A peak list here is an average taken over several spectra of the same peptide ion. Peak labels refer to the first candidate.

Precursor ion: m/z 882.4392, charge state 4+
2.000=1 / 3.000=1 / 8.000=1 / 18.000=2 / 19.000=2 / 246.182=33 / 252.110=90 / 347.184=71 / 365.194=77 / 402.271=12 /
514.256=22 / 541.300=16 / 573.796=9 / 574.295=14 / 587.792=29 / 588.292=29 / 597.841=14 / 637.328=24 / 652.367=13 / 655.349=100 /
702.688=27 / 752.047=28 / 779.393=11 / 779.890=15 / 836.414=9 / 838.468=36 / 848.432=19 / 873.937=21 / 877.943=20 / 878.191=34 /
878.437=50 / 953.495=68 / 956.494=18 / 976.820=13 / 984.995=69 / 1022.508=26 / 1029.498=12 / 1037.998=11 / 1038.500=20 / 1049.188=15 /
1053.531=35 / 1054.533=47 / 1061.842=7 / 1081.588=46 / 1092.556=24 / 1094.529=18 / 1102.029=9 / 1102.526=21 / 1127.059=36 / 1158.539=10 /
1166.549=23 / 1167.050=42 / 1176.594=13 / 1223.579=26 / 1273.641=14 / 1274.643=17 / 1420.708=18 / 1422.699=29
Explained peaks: 246.182 = y2+ +VK | 402.271 = y4+ +GV | 652.367 = y6+ +SY | 838.468 = y8+ +SV | 953.495 = y9+ +D | 1081.588 = y10+ +K | 541.300 = y10++ | 597.841 = y11++ +I | 956.494 = y19++ | 984.995 = y20++ +G | 1053.531 = y21++ +H | 702.688 = y21+++ | 1127.059 = y22++ +F | 1176.594 = y23++ +V | 976.820 = y28+++ | 1022.508 = y29+++ +H | 1092.556 = y31+++ +LP | 252.110 = b2+ +HN | 365.194 = b3+ +L | 588.292 = b10++ | 1274.643 = b11+ +V | 779.890 = b13++ +FH | 1038.500 = b20++ | 1102.526 = b21++ +Q | 1167.050 = b22++ +E | 1223.579 = b23++ +I | 1094.529 = b31+++ | 347.184 = b3-H2O+ | 1158.539 = b10-NH3+ | 1029.498 = b20-H2O++ | 877.943 = parent-H2O++++ | 878.191 = parent-NH3++++ | 878.437 = parent-NH3++++ M+1
Best candidate: HNLPHN(deam)SLNFVFHGGSGSTAQEIKDSVSYGVVK
Confidence: 70%
Next best: HNLPHNSLN(deam)FVFHGGSGSTAQEIKDSVSYGVVK (30%)
The site of the modification is ambiguous.
From protein: Fructose-bisphosphate aldolase class 2 (fbaA, P0AB71)
Location: 253-285
Species: Escherichia coli

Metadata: Source organism: Escherichia coli. These are HCD spectra.